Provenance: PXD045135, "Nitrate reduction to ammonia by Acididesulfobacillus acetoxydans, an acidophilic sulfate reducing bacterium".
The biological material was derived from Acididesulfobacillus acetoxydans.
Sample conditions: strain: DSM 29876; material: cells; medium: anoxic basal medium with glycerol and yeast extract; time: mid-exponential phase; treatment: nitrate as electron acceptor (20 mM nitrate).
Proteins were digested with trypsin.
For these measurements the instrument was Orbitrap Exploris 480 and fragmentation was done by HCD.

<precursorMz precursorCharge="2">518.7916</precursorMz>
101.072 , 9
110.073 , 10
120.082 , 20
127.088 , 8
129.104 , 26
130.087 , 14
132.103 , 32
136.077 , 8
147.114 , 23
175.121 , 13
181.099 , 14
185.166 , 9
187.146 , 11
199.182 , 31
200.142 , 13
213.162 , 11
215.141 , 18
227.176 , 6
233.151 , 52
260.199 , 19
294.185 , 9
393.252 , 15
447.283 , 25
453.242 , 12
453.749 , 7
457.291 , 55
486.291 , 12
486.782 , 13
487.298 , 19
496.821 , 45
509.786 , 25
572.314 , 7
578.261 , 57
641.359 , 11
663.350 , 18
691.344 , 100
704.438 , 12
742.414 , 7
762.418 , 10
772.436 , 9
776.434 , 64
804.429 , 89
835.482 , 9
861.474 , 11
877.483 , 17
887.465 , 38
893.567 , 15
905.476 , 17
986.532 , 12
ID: REYELLTI
Confidence in the match: almost certain, 98%
Alternative assignments: none in contention
Modified residues: none
Formula: C47H77N11O15
Cleavages seen: 4 of 7
From protein: Ferredoxin (DEACI_1613, A0A8S0X4P3)
Species: Acididesulfobacillus acetoxydans
Precursor neutral mass: 1035.569 Da
Order taken from the database: R1-E4
Peaks accounted for:
y1+	132.103
immonium Y	136.077
y2-H2O+	215.141
y2+	233.151
b7++	453.242
prec-H2O++	509.786
b4+	578.261
a5+	663.350
b5+	691.344
a6+	776.434
b6+	804.429
a7+	877.483
b7-H2O+	887.465
b7+	905.476
Likely also present: LLQVLVDSLDPGKR [z=3] - y1+ 175.121, b2+ 227.176, y4+ 457.291, y5+ 572.314, y7+ 772.436, y9+ 986.532